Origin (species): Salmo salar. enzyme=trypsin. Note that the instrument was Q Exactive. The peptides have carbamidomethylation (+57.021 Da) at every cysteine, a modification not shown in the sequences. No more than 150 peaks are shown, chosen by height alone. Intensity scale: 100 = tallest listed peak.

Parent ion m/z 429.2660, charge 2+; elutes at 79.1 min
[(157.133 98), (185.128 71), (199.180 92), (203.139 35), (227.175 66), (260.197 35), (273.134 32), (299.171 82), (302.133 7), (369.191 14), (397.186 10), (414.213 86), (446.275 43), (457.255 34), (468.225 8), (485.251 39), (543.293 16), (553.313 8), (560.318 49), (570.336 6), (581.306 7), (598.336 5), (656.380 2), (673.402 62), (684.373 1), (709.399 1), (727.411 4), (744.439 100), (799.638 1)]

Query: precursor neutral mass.
The neutral mass is 856.517 Da, from (m/z − 1.00728) × 2.

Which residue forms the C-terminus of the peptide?
Lysine (K)

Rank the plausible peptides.
IAINWLK
Confidence: very high

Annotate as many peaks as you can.
260.197: y2, 446.275: y3, 560.318: y4, 673.402: y5, 744.439: y6, 185.128: b2, 598.336: b5, 543.293: y4-NH3, 656.380: y5-NH3, 727.411: y6-NH3, 581.306: b5-NH3, 157.133: a2, 570.336: a5, 299.171: AIN internal, 414.213: INW internal, 485.251: AINW internal

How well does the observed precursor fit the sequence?
Taking 429.2658 as the calculated m/z, the error equals +0.4 ppm.

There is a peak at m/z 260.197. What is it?
Assignment for m/z 260.197: y2, i.e. the last 2 residues (LK), charge 1+.

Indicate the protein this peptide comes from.
Heparin cofactor 2 (LOC106603687, A0A1S3RLE8), residues 446 to 452 (other genes whose proteins hold it: 1).

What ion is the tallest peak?
m/z 744.439 represents y6, namely the last 6 residues (AINWLK), charge 1+.